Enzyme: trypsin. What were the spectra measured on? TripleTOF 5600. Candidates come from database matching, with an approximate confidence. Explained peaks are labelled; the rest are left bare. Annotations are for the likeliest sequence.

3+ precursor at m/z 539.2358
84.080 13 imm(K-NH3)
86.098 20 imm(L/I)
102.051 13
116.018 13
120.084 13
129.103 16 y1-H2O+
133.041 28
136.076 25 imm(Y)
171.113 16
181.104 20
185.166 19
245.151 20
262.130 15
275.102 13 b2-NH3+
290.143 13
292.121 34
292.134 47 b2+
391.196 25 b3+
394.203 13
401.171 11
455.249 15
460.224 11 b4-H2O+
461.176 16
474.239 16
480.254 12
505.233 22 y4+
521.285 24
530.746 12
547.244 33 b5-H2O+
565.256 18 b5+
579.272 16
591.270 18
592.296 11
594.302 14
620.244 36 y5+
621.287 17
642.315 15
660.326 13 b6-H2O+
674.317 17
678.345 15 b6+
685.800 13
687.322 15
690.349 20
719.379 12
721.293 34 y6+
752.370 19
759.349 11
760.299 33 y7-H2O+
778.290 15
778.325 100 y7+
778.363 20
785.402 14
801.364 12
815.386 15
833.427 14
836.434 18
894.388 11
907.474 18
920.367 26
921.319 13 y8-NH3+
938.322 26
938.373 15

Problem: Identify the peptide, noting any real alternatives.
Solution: YQVSSLC[Carbamidomethyl]GTDNEDK
Probability: 99%